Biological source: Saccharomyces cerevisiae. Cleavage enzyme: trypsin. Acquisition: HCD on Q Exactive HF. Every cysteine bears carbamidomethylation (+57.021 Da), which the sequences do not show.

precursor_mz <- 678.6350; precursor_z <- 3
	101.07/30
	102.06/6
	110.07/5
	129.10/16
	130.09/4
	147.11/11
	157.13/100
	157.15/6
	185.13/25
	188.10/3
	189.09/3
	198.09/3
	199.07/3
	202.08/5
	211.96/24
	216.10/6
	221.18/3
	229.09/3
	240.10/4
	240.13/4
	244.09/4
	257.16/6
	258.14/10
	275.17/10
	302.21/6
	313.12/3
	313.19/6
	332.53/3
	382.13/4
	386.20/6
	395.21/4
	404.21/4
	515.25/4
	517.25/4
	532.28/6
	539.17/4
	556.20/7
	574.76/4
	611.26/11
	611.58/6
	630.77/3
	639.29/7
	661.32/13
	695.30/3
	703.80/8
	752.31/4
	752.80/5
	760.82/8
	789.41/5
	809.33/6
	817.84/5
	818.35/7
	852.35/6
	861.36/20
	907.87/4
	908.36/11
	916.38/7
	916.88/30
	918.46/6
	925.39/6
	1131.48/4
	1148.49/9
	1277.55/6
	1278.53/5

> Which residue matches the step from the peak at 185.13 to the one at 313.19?
The spacing comes out at 128.06. That corresponds to glutamine (Q), residue mass 128.06.

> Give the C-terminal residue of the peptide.
K (lysine).

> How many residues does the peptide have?
It contains 17 residues.

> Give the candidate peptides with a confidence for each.
AIQSNNEEDDEKEQEQK
Match confidence: 99%

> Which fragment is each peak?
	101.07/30 imm Q
	102.06/6 imm E
	110.07/5 unknown
	129.10/16 y1-H2O
	130.09/4 y1-NH3
	147.11/11 y1
	157.13/100 a2
	157.15/6 unknown
	185.13/25 b2
	188.10/3 int(QS-CO)
	189.09/3 unknown
	198.09/3 int(QS-H2O)
	199.07/3 unknown
	202.08/5 int(SN)
	211.96/24 unknown
	216.10/6 int(QS)
	221.18/3 unknown
	229.09/3 int(NN)
	240.10/4 unknown
	240.13/4 unknown
	244.09/4 int(NE)
	257.16/6 y2-H2O
	258.14/10 y2-NH3
	275.17/10 y2
	302.21/6 unknown
	313.12/3 unknown
	313.19/6 b3
	332.53/3 unknown
	382.13/4 unknown
	386.20/6 y3-H2O
	395.21/4 y6 2+
	404.21/4 y3
	515.25/4 y4-NH3
	517.25/4 y8 2+
	532.28/6 y4
	539.17/4 unknown
	556.20/7 unknown
	574.76/4 y9 2+
	611.26/11 unknown
	611.58/6 unknown
	630.77/3 y10-NH3 2+
	639.29/7 y10 2+
	661.32/13 y5
	695.30/3 y11-NH3 2+
	703.80/8 y11 2+
	752.31/4 y12-NH3 2+
	752.80/5 unknown
	760.82/8 y12 2+
	789.41/5 y6
	809.33/6 y13-NH3 2+
	817.84/5 y13 2+
	818.35/7 unknown
	852.35/6 y14-H2O 2+
	861.36/20 y14 2+
	907.87/4 unknown
	908.36/11 unknown
	916.38/7 y15-H2O 2+
	916.88/30 y15-NH3 2+
	918.46/6 y7
	925.39/6 y15 2+
	1131.48/4 y9-NH3
	1148.49/9 y9
	1277.55/6 y10
	1278.53/5 unknown

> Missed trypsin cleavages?
It contains 1, located after K12.